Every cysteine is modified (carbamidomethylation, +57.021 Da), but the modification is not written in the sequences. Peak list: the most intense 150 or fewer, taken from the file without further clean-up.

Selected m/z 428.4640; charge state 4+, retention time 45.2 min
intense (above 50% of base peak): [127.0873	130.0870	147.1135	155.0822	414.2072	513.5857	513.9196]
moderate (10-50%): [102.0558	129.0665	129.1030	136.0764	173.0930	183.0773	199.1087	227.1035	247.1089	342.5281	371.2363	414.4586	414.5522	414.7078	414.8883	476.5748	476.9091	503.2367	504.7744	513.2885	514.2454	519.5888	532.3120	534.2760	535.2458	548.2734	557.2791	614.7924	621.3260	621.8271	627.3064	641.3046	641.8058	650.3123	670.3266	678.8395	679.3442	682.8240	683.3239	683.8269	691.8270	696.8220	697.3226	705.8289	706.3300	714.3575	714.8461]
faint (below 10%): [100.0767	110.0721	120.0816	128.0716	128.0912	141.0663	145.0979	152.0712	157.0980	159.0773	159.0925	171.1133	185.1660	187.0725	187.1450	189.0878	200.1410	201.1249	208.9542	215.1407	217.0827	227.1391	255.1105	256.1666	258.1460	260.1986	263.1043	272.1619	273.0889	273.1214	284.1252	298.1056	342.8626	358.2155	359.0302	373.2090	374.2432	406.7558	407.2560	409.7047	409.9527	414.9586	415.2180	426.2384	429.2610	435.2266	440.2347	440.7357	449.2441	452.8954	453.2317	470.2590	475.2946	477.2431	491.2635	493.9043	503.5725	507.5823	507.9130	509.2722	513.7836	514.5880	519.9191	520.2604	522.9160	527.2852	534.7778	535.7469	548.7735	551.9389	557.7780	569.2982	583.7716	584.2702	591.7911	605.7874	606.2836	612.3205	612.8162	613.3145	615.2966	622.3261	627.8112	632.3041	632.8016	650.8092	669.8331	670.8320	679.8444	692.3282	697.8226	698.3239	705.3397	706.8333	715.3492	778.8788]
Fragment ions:
y1 +K	147.1135
y3 +PE	373.2090
y4 +P	470.2590
y5 +G	527.2852
y8++ +WRR	513.2885
y8+++	342.5281
y10++ +SE	621.3260
y10+++	414.5522
y11++ +D	678.8395
y11+++	452.8954
y12++ +A	714.3575
y12+++	476.5748
y13++ +E	778.8788
y13+++	519.5888
y14+++ +P	551.9389
y14++++	414.2072
b2 +GP	155.0822
b3 +E	284.1252
y1-H2O	129.1030
y1-NH3	130.0870
y2-H2O	258.1460
y5-H2O	509.2722
y8-NH3++	504.7744
y9-NH3++	569.2982
y10-H2O++	612.3205
y10-NH3++	612.8162
y11-H2O++	669.8331
y11-NH3++	670.3266
b10-H2O++	583.7716
a2	127.0873
imm E	102.0558
imm W	159.0925
a2 isotope	128.0912
y8+++ isotope	342.8626
y14++++ isotope	414.4586
y14++++ 2nd isotope	414.7078
y10+++ isotope	414.8883
y14++++ 3rd isotope	414.9586
y11+++ isotope	453.2317
y12+++ isotope	476.9091
y12+++ 2nd isotope	477.2431
y13+++ isotope	519.9191
b10-H2O++ isotope	584.2702
y10-NH3++ isotope	613.3145
y10++ isotope	621.8271
y10++ 2nd isotope	622.3261
y11-NH3++ isotope	670.8320
y11++ isotope	679.3442
y11++ 2nd isotope	679.8444
Best candidate: GPEADSEWRRGPPEK
Estimated confidence: 99%
Other contenders: none in contention
Mods: none; Chemical formula: C73H111N23O25; Calculated mass: 1709.8121 Da; Error: +8.6 ppm; Backbone bonds with an ion: 10 of 14; Protein: Eukaryotic translation initiation factor 3 subunit A (EIF3A, Q14152); Protein's organism: Homo sapiens; Precursor neutral mass: 1709.827 Da

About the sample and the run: Species: Homo sapiens. Conditions of this sample: method: Q Exactive, LC-MS/MS. The proteins were cleaved with trypsin. Fragmentation method: HCD.